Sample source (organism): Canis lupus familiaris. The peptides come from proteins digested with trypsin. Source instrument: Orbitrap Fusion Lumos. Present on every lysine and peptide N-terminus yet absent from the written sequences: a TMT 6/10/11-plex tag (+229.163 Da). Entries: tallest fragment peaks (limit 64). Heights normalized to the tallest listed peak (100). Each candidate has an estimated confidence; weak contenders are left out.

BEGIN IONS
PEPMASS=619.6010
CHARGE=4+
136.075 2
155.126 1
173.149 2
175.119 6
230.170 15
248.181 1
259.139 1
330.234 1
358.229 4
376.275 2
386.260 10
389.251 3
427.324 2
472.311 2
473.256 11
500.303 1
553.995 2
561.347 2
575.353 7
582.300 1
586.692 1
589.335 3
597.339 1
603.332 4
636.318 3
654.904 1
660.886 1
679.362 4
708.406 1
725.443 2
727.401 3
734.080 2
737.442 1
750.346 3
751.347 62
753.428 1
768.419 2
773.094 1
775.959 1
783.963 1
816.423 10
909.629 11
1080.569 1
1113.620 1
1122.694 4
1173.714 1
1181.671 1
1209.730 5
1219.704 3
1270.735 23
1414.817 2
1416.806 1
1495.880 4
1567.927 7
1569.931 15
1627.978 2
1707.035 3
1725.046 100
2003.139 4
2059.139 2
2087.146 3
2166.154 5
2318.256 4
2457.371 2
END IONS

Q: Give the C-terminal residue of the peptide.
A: It is arginine (R).

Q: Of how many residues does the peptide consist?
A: Residues: 15.

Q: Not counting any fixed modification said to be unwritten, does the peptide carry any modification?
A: None to report.

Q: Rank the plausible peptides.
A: QDYDPKPKPSNEITR
Certainty: high, 99%
Close rivals: nothing close

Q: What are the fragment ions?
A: 175.119 is y1 | 389.251 is y3 | 816.423 is y7 | 1270.735 is y9 | 1627.978 is y10 | 1725.046 is y11 | 2003.139 is y13 | 358.229 is b1 | 473.256 is b2 | 636.318 is b3 | 751.347 is b4 | 603.332 is b6++ | 553.995 is b8+++ | 2087.146 is b12 | 734.080 is b13+++ | 259.139 is y2-NH3 | 1707.035 is y11-H2O | 330.234 is a1 | 2059.139 is a12 | 909.629 is PKPK internal | 136.075 is immonium Y | 230.170 is cleaved tag

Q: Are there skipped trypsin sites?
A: Missed sites: 0.

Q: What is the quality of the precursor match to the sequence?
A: The calculated m/z comes out at 619.6007, for an error of +0.5 ppm.